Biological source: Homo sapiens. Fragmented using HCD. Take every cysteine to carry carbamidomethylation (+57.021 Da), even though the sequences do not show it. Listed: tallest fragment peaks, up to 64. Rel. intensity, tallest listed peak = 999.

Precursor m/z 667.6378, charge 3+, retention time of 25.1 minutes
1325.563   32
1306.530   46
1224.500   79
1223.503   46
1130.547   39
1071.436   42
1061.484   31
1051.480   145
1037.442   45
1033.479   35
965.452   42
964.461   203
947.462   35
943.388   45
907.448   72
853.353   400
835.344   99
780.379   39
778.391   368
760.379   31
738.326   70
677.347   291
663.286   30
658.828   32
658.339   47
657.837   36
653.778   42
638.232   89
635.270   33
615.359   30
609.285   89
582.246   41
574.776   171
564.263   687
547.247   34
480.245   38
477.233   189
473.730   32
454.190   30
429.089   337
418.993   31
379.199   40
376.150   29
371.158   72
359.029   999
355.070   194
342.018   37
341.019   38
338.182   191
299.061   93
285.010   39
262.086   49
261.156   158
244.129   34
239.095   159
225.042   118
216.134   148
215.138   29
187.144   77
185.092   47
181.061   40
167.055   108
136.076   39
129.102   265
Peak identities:
ion	m/z
y5	564.263
b7	853.353
y7	778.391
y6	677.347
y1-H2O	129.102
y9	964.461
y4	477.233
y11²⁺	574.776
y2	261.156
b2	216.134
y10	1051.480
b7-H2O	835.344
b5	609.285
int(TL-CO)	187.144
int(PSGE)	371.158
y8	907.448
b6	738.326
int(PS)	185.092
b12-H2O	1306.530
b11	1223.503
b9	1037.442
b12-H2O²⁺	653.778
b3	379.199
imm(Y)	136.076
y11-H2O	1130.547
b4	480.245
y10-H2O	1033.479
y2-NH3	244.129
y9-H2O²⁺	473.730
y7-H2O	760.379
int(TL)	215.138
Suggested sequence: SKYTEEDPSGETLSSENK
Probability correct: 99%
PTMs: none
Formula: C82H129N21O37
Theoretical neutral mass: 1999.8858 Da
Bond coverage: 14 of 17
Protein's organism: Homo sapiens
Neutral mass: 1999.892 Da